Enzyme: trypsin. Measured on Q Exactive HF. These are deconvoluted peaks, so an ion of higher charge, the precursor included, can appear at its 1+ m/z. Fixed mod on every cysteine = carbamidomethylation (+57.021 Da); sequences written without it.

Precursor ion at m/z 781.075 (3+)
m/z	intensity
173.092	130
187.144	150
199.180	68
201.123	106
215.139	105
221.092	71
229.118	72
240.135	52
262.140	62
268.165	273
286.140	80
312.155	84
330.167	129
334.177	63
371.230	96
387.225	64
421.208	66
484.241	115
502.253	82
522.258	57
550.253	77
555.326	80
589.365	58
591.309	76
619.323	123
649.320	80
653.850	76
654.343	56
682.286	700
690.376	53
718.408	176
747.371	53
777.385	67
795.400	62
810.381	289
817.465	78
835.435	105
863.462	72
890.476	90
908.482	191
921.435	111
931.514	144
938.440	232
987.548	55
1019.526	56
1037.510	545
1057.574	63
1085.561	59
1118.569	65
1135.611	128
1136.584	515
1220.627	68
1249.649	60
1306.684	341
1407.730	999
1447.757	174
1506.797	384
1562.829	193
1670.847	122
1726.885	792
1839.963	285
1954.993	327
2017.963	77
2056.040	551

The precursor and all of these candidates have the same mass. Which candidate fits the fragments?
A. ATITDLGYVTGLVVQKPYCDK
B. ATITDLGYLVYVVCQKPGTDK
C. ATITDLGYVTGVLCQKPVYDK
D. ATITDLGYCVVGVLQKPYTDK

Which one? A, ATITDLGYVTGLVVQKPYCDK.

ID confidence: 99%
Assigned peaks: 173.092 b2, 187.144 internal TI-CO, 201.123 internal VT, 215.139 internal TI, 221.092 internal GY, 229.118 internal DL, 262.140 y2, 268.165 b3-H2O, 286.140 internal DLG, 312.155 internal ITD-H2O, 330.167 internal ITD, 334.177 internal LGY, 371.230 internal VTGL, 387.225 b4, 421.208 internal GYVT, 484.241 b5-H2O, 502.253 b5, 653.850 y11++, 654.343 b7-H2O, 682.286 y5, 810.381 y6, 938.440 y7, 1019.526 y18-H2O++, 1037.510 y8, 1118.569 y9-H2O, 1136.584 y9, 1249.649 y10, 1306.684 y11, 1407.730 y12, 1506.797 y13, 1726.885 y15, 1839.963 y16, 1954.993 y17, 2056.040 y18